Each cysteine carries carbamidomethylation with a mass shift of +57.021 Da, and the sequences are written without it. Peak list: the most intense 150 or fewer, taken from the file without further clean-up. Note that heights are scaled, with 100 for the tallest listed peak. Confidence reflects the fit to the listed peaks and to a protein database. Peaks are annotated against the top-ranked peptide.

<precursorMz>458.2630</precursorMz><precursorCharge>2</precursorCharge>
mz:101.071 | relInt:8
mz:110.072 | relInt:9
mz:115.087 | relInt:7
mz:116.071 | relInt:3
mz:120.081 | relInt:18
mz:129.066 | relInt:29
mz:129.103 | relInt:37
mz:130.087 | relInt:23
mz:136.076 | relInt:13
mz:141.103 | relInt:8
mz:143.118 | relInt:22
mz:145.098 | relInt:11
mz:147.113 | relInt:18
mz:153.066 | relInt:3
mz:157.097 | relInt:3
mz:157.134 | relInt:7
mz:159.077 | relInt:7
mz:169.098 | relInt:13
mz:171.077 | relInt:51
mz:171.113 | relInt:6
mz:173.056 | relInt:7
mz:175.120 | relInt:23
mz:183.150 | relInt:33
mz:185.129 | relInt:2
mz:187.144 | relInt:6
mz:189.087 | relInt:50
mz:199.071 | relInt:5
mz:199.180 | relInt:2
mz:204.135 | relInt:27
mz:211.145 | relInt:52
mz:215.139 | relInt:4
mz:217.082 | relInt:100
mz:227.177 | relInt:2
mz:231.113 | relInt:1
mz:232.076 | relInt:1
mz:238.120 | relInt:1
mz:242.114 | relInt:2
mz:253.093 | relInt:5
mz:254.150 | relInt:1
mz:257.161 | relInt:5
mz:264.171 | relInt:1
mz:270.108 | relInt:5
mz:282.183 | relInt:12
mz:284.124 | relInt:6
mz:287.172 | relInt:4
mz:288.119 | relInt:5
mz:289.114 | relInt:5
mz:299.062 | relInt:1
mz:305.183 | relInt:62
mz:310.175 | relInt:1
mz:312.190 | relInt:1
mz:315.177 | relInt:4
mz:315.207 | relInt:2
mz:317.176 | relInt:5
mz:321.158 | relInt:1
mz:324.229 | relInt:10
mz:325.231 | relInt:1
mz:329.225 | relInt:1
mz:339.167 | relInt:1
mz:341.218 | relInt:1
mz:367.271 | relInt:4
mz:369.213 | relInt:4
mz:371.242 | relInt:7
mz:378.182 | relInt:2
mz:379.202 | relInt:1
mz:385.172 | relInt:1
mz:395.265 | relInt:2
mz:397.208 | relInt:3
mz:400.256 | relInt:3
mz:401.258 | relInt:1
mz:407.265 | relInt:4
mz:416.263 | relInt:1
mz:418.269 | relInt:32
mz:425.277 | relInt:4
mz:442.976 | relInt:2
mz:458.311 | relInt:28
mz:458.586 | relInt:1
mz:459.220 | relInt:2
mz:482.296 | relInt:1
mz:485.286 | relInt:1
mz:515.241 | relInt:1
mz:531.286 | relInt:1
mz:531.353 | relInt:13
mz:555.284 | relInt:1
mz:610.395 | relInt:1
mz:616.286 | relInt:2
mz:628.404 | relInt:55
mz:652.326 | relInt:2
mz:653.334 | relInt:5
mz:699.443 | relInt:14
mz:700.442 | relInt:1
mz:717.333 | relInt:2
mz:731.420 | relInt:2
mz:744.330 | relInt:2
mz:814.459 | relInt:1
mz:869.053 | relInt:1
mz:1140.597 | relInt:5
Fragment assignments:
129.10  y1-H2O
130.09  y1-NH3
141.10  AP-CO internal
147.11  y1
159.08  TG internal
169.10  AP internal
183.15  PL-CO internal
187.14  IT-CO internal
189.09  a2
199.07  b2-H2O
199.18  LI-CO internal
204.14  y2
211.15  PL internal
215.14  IT internal
217.08  b2
227.18  LI internal
270.11  b3-H2O
282.18  APL internal
284.12  DAP internal
287.17  y3-H2O
288.12  b3
305.18  y3
324.23  PLI internal
325.23  PLI internal M+1
341.22  y7-H2O++
385.17  b4
395.27  APLI internal
397.21  DAPL internal
400.26  y4-H2O
401.26  y4-H2O M+1
418.27  y4
425.28  PLIT internal
482.30  PLITG internal
531.35  y5
610.40  y6-H2O
628.40  y6
699.44  y7
700.44  y7 M+1
Sequence: TDAPLITGK
Confidence in the match: confident, 99%
Modifications: none | Bonds covered: 7 of 8 | Neutral mass: 914.511 Da | Residues the ladder does not order: T1-D2

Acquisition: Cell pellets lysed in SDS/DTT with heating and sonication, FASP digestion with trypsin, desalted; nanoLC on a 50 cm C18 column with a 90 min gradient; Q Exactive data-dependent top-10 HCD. Conditions of this sample: organism: Treponema sp. T19; material: cell pellet. Enzyme used for proteolysis: trypsin. Mass spectrometer used: Q Exactive.